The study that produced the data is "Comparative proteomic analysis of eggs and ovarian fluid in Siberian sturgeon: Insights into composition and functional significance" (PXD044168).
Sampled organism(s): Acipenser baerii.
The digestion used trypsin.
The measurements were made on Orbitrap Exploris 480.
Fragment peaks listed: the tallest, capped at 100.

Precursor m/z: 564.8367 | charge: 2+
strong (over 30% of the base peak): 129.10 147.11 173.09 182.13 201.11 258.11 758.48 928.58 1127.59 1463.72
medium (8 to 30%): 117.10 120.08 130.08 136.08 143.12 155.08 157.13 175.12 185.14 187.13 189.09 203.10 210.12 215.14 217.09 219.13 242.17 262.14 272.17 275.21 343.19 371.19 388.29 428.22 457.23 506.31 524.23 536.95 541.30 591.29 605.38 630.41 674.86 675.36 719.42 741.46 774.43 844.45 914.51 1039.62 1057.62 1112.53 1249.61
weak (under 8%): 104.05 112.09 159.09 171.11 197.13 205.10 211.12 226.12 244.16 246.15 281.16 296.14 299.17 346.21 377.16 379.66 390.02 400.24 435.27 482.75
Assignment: AEGLQEILKK - 99%
Calculated monoisotopic mass: 1127.6550 Da | Bonds covered: 7 of 9 | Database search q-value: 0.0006 | Measured neutral mass: 1127.659 Da
Peak identities: 129.10 -> y1-H2O, 173.09 -> a2, 258.11 -> b3, 275.21 -> y2, 299.17 -> internal-GLQ, 371.19 -> b4, 388.29 -> y3, 630.41 -> y5, 741.46 -> y6-NH3, 758.48 -> y6, 928.58 -> y8, 1039.62 -> y9-H2O, 1057.62 -> y9